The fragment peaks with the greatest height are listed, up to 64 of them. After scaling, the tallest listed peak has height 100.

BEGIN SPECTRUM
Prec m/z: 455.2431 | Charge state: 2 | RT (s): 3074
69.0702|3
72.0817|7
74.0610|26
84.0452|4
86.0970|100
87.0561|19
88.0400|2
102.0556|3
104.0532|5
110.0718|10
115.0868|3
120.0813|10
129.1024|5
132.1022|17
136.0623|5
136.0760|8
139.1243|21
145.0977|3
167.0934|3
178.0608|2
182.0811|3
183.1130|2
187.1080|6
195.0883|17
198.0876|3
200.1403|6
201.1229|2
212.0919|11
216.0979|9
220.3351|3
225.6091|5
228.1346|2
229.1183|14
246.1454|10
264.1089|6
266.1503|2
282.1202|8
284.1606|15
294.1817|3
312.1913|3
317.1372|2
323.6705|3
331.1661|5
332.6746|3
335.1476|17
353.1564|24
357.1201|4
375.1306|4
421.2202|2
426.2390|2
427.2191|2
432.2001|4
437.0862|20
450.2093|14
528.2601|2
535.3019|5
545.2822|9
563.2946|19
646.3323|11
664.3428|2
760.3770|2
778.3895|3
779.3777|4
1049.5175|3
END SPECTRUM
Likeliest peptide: GHSAPLTNI (confidence 99%)
Modifications: none; Formula: C39H64N12O13; Calculated monoisotopic mass: 908.4716 Da; Explained intensity: 68%; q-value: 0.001; Protein match: WD repeat-containing protein 36 (WDR36, Q8NI36); Position in protein: 321-329; Neutral mass: 908.472 Da
Peak identities: y1 = 132.1022, y2 = 246.1454, b2 = 195.0883, b3 = 282.1202, b4 = 353.1564, b5 = 450.2093, b5++ = 225.6091, b6 = 563.2946, b7 = 664.3428, b7++ = 332.6746, b8 = 778.3895, y2-H2O = 228.1346, y2-NH3 = 229.1183, b3-H2O = 264.1089, b4-H2O = 335.1476, b5-H2O = 432.2001, b6-H2O = 545.2822, b7-H2O = 646.3323, b7-H2O++ = 323.6705, b8-H2O = 760.3770, a2 = 167.0934, a6 = 535.3019, int(TN-H2O) = 198.0876, int(TN) = 216.0979, int(PLT-H2O) = 294.1817, int(PLT) = 312.1913, int(PLTN) = 426.2390, imm T = 74.0610, imm L/I = 86.0970, imm N = 87.0561, imm H = 110.0718

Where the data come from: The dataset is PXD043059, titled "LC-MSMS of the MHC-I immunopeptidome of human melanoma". The sample analysed here came from Homo sapiens. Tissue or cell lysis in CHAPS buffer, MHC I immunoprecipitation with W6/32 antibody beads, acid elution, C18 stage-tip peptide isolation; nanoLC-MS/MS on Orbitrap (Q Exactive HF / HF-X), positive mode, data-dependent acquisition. Experimental condition: extract: MHC class I immunoprecipitated peptides. A protease was not used on the sample before the peptides were measured.